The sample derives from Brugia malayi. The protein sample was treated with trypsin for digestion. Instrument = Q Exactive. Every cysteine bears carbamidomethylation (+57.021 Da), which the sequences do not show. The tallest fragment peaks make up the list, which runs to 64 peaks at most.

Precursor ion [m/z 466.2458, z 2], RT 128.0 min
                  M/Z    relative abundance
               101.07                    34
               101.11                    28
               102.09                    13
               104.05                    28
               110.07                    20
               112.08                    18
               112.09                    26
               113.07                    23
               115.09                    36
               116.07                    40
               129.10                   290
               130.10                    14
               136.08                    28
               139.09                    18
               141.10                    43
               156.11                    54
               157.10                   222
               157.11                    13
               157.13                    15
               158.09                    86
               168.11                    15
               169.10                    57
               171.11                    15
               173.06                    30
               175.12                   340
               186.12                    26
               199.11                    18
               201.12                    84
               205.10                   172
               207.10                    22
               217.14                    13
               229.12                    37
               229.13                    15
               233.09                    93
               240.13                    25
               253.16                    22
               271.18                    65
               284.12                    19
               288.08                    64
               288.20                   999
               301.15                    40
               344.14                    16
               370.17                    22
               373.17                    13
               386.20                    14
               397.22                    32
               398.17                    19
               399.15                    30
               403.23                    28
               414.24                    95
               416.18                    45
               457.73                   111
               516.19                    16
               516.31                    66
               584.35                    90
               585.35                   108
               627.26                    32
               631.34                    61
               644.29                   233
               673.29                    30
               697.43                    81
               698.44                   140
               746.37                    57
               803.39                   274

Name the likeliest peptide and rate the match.
KGDDIDIR (prob. 99%)

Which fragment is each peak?
175.12 (y1); 288.20 (y2); 403.23 (y3); 516.31 (y4); 631.34 (y5); 746.37 (y6); 803.39 (y7); 186.12 (b2); 301.15 (b3); 416.18 (b4); 644.29 (b6); 157.11 (y1-H2O); 158.09 (y1-NH3); 271.18 (y2-NH3); 386.20 (y3-NH3); 168.11 (b2-H2O); 169.10 (b2-NH3); 284.12 (b3-NH3); 398.17 (b4-H2O); 399.15 (b4-NH3); 627.26 (b6-NH3); 101.11 (a1); 457.73 (precursor-NH3 2+); 173.06 (internal-GD); 201.12 (internal-DI-CO); 229.12 (internal-DI); 288.08 (internal-GDD); 344.14 (internal-DDI); 112.09 (immonium R-NH3)

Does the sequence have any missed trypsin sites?
Total missed: 1 (after K1).

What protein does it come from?
Galectin (Q9NGY0), residues 91 to 98; number of other genes with the same peptide: 2.

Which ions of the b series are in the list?
b2, b3, b4 and b6.